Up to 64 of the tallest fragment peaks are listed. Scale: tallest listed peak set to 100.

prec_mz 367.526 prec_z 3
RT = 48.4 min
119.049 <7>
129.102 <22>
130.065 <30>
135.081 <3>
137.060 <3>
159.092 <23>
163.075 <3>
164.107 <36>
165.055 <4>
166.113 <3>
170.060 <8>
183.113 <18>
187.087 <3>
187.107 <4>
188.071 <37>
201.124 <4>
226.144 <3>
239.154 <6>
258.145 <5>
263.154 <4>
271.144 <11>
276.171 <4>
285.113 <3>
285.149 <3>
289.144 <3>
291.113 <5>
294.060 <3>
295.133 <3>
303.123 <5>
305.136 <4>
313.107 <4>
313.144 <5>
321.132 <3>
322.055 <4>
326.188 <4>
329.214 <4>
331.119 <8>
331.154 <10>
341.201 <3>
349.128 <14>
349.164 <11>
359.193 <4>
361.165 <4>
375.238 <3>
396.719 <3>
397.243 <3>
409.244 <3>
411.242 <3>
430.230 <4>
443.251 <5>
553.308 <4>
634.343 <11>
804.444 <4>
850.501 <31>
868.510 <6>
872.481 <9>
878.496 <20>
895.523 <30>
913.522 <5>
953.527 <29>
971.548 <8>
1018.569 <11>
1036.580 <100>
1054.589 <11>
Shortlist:
* KETADFKVY: highly likely, 90%
Modifications: none
Formula: C51H77N11O16
Intensity explained: 2%
Bond coverage: 4 of 8
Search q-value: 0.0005
Protein: Filamin-A (FLNA, P21333)
Location: 498-506
Ions assigned: 409.244 [y3+]; 258.145 [b2+]; 359.193 [b3+]; 430.230 [b4+]

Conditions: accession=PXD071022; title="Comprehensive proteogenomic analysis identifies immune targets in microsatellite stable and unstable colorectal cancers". Biological source: Homo sapiens. Conditions of this sample: material: primary tumor tissue (large intestine); clinical group: colorectal adenocarcinoma; extract: HLA class I peptides (W6/32 immunoprecipitation). No protease digestion was performed before the peptides were measured. MS used: Orbitrap Ascend.